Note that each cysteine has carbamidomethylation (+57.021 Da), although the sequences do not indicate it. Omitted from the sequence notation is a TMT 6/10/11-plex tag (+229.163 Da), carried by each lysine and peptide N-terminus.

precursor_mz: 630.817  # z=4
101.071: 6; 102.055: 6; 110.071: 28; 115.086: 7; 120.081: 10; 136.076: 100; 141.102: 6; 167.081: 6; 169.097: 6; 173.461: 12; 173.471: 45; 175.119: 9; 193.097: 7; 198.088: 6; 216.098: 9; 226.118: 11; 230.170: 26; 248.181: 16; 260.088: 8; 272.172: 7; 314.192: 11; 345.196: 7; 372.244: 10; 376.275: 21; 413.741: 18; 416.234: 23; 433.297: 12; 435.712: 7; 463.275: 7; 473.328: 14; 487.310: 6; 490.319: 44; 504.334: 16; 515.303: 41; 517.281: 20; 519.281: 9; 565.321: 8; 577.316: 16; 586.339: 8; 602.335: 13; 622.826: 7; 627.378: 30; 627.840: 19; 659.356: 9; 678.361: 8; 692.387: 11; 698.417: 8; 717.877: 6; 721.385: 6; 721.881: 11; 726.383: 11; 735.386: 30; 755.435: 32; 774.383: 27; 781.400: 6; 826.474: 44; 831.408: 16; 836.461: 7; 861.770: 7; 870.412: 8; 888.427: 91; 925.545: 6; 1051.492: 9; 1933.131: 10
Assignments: {"376.28": "y1+ +K", "433.30": "y2+ +G", "490.32": "y3+ +G", "627.38": "y4+ +H", "314.19": "y4++", "698.42": "y5+ +A", "755.44": "y6+ +G", "826.47": "y7+ +A", "413.74": "y7++", "925.55": "y8+ +V", "463.28": "y8++", "577.32": "y10++ +NN", "627.84": "y11++ +T", "678.36": "y12++ +T", "735.39": "y14++ +GG", "345.20": "b1+ +D", "416.23": "b2+ +A", "515.30": "b3+ +V", "602.34": "b4+ +S", "659.36": "b5+ +G", "774.38": "b6+ +D", "831.41": "b7+ +G", "888.43": "b8+ +G", "1051.49": "b9+ +Y", "726.38": "y14-H2O++", "870.41": "b8-H2O+", "487.31": "a3+", "198.09": "internal TN-H2O", "216.10": "internal TN", "260.09": "internal SGD", "110.07": "imm(H)", "136.08": "imm(Y)", "230.17": "tag ion"}
Possible peptides: {"DAVSGDGGYGGTTNNVAGAHGGK": 0.99}
Elemental formula: C99[13C]8H168N30[15N]2O38
Monoisotopic mass: 2519.2406 Da
Share of listed intensity explained: 70%
Cleavages seen: 20 of 22
Protein match: ELMO domain-containing protein (CTHT_0056120, G0SC67)
Position in protein: 202-224
Neutral mass: 2519.239 Da
Order not fixed by the main ion series: none

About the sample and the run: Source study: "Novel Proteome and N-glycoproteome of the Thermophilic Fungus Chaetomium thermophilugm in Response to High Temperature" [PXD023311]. The sample under study is from Thermochaetoides thermophila. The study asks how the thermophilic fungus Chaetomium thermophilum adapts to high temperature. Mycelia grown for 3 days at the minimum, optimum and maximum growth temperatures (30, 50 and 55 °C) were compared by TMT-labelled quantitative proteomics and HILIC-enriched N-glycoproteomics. Recorded for this sample: strain: CGMCC 3.17990; material: mycelium; medium: CCM medium; time: 3 days growth; temperature: 30, 50 and 55 °C mixed in one TMT set; fraction: 4. The digestion used trypsin. Fragmentation by HCD; spectra measured on Q Exactive Plus.